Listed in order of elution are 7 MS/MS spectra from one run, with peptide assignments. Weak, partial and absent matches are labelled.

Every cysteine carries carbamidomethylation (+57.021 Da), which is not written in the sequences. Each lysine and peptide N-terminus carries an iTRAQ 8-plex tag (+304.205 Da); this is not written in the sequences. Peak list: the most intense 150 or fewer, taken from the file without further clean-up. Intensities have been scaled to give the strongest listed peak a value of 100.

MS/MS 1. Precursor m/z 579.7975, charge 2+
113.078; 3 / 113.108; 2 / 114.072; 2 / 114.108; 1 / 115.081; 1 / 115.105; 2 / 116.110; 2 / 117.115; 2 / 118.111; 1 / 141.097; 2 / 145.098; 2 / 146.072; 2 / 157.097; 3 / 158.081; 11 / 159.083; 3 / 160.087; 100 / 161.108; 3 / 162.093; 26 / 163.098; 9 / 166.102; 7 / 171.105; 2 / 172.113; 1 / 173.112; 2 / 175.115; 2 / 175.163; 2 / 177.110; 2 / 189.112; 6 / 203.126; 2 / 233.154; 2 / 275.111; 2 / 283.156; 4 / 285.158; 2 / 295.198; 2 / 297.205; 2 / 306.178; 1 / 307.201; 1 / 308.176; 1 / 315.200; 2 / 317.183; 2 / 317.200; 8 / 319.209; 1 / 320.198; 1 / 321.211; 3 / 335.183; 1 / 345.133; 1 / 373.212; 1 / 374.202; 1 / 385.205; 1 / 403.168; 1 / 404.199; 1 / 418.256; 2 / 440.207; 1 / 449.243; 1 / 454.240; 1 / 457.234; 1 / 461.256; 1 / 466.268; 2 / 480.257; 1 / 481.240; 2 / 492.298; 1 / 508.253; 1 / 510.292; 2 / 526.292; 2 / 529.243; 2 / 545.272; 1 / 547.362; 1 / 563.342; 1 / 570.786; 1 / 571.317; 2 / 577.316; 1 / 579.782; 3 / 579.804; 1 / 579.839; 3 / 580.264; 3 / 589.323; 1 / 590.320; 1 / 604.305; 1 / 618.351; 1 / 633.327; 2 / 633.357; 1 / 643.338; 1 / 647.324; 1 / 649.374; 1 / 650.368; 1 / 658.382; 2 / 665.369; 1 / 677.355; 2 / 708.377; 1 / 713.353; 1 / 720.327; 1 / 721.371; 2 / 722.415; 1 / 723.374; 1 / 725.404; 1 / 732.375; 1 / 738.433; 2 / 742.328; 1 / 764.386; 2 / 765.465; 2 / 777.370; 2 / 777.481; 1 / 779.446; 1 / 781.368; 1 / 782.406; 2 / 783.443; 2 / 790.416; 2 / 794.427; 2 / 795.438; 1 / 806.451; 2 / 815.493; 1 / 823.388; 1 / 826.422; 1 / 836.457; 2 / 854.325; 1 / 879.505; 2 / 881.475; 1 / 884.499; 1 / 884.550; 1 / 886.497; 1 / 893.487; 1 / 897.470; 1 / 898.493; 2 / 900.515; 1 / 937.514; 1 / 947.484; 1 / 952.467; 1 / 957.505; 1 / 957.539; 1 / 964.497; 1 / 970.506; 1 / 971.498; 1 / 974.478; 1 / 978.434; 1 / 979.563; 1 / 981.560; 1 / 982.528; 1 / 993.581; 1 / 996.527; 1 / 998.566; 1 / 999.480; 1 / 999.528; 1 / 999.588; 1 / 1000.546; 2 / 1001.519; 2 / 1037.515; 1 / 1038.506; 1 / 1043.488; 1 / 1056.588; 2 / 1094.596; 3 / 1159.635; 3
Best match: not identified
Measured neutral mass: 1157.580 Da

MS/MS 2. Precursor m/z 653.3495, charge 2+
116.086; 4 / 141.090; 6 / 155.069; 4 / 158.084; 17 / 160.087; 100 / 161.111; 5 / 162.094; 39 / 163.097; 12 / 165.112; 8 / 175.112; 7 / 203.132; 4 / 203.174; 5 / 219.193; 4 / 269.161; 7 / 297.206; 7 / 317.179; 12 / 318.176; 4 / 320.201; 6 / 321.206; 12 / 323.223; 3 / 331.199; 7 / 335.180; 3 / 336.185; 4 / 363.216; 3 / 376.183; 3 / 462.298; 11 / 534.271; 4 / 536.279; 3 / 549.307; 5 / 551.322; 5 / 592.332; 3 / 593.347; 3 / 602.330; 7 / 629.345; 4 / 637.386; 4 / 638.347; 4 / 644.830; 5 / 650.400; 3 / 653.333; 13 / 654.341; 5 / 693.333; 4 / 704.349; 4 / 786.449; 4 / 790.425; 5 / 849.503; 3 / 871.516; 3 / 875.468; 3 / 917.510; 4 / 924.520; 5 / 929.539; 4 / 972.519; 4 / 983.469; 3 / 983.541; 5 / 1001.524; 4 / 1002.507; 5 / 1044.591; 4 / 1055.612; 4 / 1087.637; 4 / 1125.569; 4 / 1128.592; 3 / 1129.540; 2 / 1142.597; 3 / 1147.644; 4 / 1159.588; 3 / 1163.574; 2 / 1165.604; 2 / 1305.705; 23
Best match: none found
Measured neutral mass: 1304.684 Da

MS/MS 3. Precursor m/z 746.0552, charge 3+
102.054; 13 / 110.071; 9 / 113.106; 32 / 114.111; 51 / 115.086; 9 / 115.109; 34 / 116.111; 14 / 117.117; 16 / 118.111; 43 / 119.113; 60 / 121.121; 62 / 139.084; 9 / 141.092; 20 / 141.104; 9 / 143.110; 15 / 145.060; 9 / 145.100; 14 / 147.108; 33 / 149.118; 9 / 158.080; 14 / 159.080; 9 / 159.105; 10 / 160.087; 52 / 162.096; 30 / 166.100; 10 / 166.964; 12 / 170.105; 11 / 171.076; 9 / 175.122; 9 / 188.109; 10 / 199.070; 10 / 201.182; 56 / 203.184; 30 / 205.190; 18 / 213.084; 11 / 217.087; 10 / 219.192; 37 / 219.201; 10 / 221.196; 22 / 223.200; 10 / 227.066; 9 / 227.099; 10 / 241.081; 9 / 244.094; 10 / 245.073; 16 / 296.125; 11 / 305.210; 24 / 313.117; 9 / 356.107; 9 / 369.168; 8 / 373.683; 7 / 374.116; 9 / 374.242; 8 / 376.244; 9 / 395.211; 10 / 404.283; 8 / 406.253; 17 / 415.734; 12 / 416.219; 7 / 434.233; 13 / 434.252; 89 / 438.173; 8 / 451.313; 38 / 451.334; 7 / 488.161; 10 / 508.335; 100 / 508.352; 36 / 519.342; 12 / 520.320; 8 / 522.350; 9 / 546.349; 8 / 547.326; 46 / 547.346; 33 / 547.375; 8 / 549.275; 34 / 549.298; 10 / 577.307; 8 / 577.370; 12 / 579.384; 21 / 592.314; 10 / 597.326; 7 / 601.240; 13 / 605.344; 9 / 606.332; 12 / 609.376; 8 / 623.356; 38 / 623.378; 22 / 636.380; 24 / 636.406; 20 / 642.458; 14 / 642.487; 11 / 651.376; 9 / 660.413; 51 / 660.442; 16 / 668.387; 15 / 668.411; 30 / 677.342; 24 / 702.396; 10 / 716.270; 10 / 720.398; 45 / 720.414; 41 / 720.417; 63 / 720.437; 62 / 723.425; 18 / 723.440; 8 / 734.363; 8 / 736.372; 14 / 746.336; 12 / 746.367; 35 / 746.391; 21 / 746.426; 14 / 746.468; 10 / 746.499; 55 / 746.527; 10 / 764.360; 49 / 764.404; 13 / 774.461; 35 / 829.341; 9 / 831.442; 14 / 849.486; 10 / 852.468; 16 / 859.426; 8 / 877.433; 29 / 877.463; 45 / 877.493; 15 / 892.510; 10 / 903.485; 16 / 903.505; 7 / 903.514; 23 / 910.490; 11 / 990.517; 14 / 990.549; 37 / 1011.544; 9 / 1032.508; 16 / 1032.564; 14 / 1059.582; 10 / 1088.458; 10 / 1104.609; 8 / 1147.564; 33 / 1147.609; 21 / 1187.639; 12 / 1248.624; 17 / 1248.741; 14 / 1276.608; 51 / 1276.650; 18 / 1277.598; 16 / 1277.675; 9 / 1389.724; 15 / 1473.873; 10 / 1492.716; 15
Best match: EILNEEDEIQPNGK - 90%
Theoretical neutral mass: 2235.1844 Da | Organism: Mus musculus | Measured neutral mass: 2235.144 Da
Fragment assignments:
- y1, 451.313
- y2, 508.335
- b1, 434.252
- b2, 547.346
- b3, 660.413
- b4, 774.461
- b5, 903.514
- b6, 1032.564
- b7, 1147.564
- b8, 1276.608
- b9, 1389.724
- y3-NH3, 605.344
- y4-NH3, 702.396
- y5-NH3++, 415.734
- y8-NH3, 1187.639
- a1, 406.253
- a2, 519.342
- a4, 746.468
- a8, 1248.624
- int EED-H2O, 356.107
- int EED, 374.116
- int NEED, 488.161
- imm. E, 102.054
- cleaved tag, 305.210
- reporter ion, 113.106
- reporter ion, 114.111
- reporter ion, 115.109
- reporter ion, 116.111
- reporter ion, 117.117
- reporter ion, 118.111
- reporter ion, 119.113
- reporter ion, 121.121

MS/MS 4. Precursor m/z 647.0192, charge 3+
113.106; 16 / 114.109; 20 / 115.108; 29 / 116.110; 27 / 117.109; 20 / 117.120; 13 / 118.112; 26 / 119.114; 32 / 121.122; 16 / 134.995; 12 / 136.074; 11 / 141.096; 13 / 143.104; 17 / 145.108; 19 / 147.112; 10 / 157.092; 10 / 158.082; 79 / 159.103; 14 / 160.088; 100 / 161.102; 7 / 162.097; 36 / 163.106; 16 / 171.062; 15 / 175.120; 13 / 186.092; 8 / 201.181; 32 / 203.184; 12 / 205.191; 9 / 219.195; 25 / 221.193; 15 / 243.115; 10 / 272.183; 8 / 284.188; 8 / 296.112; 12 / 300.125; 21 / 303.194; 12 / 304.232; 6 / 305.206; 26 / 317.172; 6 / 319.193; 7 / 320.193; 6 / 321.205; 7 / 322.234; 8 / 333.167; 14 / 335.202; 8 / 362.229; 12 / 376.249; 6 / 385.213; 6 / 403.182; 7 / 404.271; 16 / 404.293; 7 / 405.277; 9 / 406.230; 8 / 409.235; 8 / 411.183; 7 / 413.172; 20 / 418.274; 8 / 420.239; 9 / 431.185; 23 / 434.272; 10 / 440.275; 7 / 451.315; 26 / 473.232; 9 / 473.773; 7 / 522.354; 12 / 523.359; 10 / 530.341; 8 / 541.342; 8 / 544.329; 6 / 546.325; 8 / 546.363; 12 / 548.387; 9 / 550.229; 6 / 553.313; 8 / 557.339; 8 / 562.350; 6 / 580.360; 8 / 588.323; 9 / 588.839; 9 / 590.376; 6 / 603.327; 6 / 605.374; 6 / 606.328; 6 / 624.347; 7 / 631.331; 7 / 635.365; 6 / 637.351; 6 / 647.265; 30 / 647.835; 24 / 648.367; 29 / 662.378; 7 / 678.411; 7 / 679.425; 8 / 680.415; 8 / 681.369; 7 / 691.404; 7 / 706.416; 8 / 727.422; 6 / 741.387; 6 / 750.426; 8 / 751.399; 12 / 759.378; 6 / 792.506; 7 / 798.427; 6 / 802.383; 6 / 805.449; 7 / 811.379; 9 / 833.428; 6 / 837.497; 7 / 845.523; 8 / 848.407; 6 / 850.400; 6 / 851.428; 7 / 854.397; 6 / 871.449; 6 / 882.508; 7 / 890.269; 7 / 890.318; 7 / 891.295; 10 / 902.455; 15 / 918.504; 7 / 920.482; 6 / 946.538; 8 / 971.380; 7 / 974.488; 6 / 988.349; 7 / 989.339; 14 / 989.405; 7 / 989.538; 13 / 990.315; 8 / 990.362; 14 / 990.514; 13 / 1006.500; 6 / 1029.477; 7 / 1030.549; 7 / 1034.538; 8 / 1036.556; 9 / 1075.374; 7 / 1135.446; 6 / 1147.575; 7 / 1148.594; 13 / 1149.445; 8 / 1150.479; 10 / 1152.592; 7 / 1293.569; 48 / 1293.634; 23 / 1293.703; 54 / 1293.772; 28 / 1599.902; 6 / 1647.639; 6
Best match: no peptide assigned
Measured neutral mass: 1938.036 Da

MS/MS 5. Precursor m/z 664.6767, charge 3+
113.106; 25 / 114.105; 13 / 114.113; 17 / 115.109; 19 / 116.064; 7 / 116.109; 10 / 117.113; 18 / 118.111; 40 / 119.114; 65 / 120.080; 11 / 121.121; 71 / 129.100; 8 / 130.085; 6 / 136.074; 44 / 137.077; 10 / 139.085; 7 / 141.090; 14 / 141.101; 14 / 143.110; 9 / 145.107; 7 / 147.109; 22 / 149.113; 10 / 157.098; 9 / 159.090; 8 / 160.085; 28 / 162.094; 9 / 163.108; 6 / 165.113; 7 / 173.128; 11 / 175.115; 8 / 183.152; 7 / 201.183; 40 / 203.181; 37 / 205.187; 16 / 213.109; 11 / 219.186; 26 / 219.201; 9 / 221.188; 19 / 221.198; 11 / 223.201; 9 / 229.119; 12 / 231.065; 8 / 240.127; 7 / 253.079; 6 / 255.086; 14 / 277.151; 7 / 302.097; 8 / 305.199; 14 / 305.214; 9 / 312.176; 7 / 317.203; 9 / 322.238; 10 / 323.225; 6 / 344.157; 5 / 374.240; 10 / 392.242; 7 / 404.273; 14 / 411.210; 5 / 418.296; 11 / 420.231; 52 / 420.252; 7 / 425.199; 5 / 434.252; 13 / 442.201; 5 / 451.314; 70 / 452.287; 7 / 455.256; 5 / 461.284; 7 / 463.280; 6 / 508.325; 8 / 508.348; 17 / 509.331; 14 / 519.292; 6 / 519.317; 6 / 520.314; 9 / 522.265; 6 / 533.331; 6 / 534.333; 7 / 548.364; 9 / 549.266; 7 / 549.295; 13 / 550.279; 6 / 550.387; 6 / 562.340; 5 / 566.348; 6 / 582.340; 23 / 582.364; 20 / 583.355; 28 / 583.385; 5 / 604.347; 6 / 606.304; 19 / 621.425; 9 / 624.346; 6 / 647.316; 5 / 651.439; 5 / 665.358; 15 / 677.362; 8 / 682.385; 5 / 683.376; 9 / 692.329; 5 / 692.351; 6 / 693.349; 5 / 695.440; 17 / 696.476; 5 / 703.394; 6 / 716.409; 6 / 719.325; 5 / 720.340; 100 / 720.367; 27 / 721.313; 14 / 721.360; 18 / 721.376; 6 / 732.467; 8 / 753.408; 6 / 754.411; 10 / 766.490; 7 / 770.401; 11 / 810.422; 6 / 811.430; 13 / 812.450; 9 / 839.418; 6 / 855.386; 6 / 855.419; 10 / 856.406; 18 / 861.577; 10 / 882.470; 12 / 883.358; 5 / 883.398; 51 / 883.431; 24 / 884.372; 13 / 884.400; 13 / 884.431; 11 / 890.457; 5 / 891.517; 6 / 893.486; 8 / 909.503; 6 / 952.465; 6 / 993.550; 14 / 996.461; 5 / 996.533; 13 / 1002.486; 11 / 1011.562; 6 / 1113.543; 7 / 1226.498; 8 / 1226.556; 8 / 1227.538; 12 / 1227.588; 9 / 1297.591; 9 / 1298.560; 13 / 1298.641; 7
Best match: DEGNYLDDALMK - 95%
Theoretical neutral mass: 1991.0131 Da | Organism: Mus musculus | Measured neutral mass: 1991.008 Da
Fragment assignments:
- y1, 451.314
- y2, 582.364
- y3, 695.440
- y4, 766.490
- y6, 996.533
- b3, 606.304
- b4, 720.340
- b5, 883.398
- b8, 1226.556
- b9, 1297.591
- a1, 392.242
- a4, 692.351
- a5, 855.419
- int DDA, 302.097
- imm. Y, 136.074
- cleaved tag, 305.214
- reporter ion, 113.106
- reporter ion, 114.105
- reporter ion, 114.113
- reporter ion, 115.109
- reporter ion, 116.109
- reporter ion, 117.113
- reporter ion, 118.111
- reporter ion, 119.114
- reporter ion, 121.121
- imm. Y M+1, 137.077
- a4 M+1, 693.349
- b5 M+1, 884.400

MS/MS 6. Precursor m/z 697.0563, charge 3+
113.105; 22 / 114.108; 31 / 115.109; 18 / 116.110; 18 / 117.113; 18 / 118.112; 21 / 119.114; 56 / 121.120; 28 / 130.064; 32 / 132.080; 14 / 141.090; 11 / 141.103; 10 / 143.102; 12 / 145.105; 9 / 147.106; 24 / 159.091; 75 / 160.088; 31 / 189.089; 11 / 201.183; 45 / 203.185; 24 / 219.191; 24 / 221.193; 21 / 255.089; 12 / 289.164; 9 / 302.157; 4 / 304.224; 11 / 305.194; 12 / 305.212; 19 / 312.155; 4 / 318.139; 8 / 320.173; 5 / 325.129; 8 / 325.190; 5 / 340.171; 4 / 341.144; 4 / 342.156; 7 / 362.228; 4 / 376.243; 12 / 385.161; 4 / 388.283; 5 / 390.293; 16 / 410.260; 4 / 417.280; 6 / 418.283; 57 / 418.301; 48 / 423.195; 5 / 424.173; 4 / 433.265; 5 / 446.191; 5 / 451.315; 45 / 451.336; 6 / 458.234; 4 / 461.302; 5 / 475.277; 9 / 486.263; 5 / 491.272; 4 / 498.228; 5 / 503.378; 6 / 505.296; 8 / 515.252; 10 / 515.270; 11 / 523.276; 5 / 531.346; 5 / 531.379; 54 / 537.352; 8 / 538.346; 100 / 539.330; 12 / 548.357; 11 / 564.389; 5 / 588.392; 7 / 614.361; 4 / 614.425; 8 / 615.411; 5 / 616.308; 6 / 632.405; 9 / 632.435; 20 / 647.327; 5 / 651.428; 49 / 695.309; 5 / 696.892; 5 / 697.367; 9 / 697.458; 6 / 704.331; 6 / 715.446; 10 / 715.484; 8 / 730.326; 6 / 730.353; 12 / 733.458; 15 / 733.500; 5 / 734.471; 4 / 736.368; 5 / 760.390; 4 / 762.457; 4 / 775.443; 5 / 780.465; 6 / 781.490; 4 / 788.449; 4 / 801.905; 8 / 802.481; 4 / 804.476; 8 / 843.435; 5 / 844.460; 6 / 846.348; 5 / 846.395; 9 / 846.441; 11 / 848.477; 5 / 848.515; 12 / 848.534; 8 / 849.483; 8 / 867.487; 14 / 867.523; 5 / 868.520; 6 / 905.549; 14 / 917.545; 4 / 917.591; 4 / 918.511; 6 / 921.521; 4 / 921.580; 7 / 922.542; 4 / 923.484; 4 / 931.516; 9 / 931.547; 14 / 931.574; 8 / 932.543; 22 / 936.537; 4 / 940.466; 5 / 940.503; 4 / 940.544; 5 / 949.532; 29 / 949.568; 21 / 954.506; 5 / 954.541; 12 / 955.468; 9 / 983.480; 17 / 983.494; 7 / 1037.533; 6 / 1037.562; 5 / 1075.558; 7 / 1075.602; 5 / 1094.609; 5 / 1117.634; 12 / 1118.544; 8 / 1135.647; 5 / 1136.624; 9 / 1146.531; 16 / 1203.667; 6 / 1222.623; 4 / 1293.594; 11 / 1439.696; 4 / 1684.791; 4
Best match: no confident match
Measured neutral mass: 2088.147 Da

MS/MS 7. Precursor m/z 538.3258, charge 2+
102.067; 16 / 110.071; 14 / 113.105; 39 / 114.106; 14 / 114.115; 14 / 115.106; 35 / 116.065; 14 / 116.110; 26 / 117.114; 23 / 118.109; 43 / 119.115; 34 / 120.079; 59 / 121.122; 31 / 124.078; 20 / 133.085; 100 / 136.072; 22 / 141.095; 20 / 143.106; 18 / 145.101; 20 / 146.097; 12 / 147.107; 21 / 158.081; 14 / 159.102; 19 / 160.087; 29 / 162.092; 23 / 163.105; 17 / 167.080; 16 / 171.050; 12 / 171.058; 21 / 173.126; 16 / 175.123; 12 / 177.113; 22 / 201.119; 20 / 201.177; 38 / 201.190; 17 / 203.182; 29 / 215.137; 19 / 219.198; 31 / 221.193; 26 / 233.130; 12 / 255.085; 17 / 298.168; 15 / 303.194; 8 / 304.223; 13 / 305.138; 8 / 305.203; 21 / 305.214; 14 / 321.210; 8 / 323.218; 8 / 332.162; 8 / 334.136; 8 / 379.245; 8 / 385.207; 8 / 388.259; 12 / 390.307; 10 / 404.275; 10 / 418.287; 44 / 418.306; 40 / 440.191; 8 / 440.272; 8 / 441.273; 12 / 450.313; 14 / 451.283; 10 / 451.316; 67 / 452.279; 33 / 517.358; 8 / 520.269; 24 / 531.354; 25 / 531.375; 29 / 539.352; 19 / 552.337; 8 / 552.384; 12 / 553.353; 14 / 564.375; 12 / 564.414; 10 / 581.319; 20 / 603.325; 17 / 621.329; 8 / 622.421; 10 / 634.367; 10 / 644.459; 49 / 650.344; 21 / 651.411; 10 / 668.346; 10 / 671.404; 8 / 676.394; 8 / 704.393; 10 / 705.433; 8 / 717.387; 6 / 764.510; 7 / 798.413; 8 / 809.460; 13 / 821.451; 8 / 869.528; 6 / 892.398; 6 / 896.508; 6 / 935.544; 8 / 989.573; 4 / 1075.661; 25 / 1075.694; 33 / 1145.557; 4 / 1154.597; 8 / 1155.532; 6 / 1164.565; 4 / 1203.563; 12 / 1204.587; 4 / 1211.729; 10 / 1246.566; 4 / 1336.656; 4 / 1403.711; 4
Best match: none found
Measured neutral mass: 1074.637 Da

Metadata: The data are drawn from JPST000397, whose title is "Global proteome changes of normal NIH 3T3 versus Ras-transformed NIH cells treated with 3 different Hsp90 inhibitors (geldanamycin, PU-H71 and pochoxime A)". The biological source of the sample is Mus musculus. The sample: material: cultured fibroblast cells; time: 24 h treatment; medium: DMEM with 10% fetal bovine serum; mixed in run: normal NIH-3T3 and Ras-transformed NIH-3T3 cells treated with vehicle (DMSO), geldanamycin, PU-H71 or pochoxime A. Digestion protease: trypsin. The instrument in this experiment was TripleTOF 5600.